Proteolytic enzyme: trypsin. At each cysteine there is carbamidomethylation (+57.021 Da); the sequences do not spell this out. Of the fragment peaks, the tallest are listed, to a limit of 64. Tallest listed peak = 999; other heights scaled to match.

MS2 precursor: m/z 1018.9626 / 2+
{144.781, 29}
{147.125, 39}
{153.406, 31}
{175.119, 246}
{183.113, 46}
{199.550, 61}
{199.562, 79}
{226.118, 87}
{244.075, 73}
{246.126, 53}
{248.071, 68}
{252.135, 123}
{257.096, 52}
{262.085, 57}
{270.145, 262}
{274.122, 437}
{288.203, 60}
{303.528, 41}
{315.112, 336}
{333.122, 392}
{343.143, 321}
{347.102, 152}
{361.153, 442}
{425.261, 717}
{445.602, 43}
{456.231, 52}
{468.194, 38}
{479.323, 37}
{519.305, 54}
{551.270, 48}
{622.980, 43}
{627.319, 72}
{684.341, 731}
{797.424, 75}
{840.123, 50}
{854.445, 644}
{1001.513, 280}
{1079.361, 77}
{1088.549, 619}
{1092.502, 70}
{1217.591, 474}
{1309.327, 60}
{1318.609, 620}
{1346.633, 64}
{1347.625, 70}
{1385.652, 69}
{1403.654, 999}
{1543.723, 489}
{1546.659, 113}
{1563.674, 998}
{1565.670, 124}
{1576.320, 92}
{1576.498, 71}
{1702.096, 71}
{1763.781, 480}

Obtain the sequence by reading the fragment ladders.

Taking the precursor at m/z 1018.9626 with its charge of 2+, we get a neutral mass of 2035.911 Da.

y series, C-terminal end first, starting from the mass of water plus a proton (19.018):
y1 175.119: +156.101 = R
y2 288.203: +113.084 = L/I
y3 425.261: +137.058 = H
y5 627.319: +202.058 = possibly A + M, or D + S
y6 684.341: +57.022 = G
y7 797.424: +113.083 = L/I
y8 854.445: +57.021 = G
y9 1001.513: +147.068 = F
y10 1088.549: +87.036 = S
y11 1217.591: +129.042 = E
y12 1346.633: +129.042 = E
y13 1403.654: +57.021 = G
y14 1563.674: +160.020 = C(+57.02)
MH+ exceeds the last y ion by 473.24, corresponding to a gap of unknown composition

From the N-terminus, the b series, with one proton (1.007) as its origin:
b2 274.122: +273.115 = possibly C(+57.02) + L/I, or S + W
b3 361.153: +87.031 = S

The complement of y 1563.674 lies 113.10 from b 361.153: L/I

Combined: {273.115}SLCGEESFGLG{202.058}HLR. These steps give only the mass of each gap. Leu and Ile weigh the same, so both are written L.

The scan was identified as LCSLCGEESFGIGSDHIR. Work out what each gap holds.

273.115 = LC[+57.0215] (calculated 273.115)
202.058 = SD (calculated 202.059)
The whole peptide comes to 2035.909 Da, against 2035.911 measured.

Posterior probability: 0.99
Peak labels:
175.12	y1 +R
288.20	y2 +I
425.26	y3 +H
627.32	y5 +SD
684.34	y6 +G
797.42	y7 +I
854.45	y8 +G
1001.51	y9 +F
1088.55	y10 +S
1217.59	y11 +E
1346.63	y12 +E
1403.65	y13 +G
1563.67	y14 +C
274.12	b2 +LC
361.15	b3 +S
1385.65	y13-H2O
1546.66	y14-NH3
343.14	b3-H2O
456.23	b4-H2O
246.13	a2
248.07	CS internal
347.10	CGE internal
1347.63	y12 iso1